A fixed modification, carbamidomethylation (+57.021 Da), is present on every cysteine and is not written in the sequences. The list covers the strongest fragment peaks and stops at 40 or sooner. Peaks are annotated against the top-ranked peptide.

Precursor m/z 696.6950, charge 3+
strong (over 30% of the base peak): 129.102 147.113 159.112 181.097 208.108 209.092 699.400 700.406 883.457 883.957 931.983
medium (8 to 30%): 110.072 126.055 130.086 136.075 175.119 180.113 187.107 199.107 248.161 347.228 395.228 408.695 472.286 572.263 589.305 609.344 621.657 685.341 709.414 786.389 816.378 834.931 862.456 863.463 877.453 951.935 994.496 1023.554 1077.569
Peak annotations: {"147.113": "y1", "347.228": "y3", "1077.569": "y10", "834.931": "y15++", "883.457": "y16++", "589.305": "y16+++", "931.983": "y17++", "621.657": "y17+++", "129.102": "y1-H2O", "130.086": "y1-NH3", "208.108": "b2-H2O", "209.092": "b2-NH3", "181.097": "internal PT-H2O", "199.107": "internal PT", "110.072": "imm. H", "883.957": "y16++ M+1"}
Leading candidate: QPPPPTQQHSITDNSLSLK (high)
Error: -0.7 ppm
Share of listed intensity explained: 57%
Backbone bonds with an ion: 6 of 18
Measured neutral mass: 2087.063 Da
Residues whose order the peaks leave open: Q1-P2, P5-H9, S10-L16, S17-L18

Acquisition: Material from Homo sapiens was analysed. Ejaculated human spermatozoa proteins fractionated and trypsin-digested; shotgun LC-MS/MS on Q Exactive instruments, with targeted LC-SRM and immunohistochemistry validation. Recorded for this sample: material: ejaculated spermatozoa. Fragmentation used: HCD.